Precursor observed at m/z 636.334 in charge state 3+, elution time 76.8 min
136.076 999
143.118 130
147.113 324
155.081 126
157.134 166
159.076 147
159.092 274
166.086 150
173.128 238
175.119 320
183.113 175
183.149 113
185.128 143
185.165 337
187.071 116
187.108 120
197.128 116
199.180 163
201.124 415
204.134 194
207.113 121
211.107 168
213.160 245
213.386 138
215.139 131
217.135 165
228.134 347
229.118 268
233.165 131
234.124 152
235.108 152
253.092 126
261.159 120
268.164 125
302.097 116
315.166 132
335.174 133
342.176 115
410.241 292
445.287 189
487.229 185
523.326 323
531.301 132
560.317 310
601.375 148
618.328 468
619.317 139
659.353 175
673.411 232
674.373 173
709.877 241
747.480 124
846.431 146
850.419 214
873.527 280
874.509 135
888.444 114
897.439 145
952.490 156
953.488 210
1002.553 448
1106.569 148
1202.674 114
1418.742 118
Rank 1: INNFTDSIESLLDAAKR (confidence 99%)
Modifications: none; Chemical formula: C82H135N23O29; Theoretical neutral mass: 1905.9796 Da; Share of listed intensity explained: 23%; Bond coverage: 10 of 16; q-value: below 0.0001
Assigned peaks: 175.119 y1+, 211.107 b2-NH3+, 228.134 b2+, 342.176 b3+, 445.287 y4+, 560.317 y5+, 659.353 y12++, 709.877 y13++, 873.527 y8+, 888.444 y16-H2O++, 1002.553 y9+, 1202.674 y11+, 1418.742 y13+

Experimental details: Sampled organism(s): Maribacter sp. MAR_2009_72. Recorded for this sample: strain: MAR_2009_72 (DSM 29384); material: cells; medium: HaHa_100V with 0.3 g/L casamino acids; treatment: galactose; dose: 2 g/L; time: harvest at OD600 0.25. Proteolytic enzyme: trypsin. The measurements used Q Exactive HF as the mass spectrometer and HCD for fragmentation.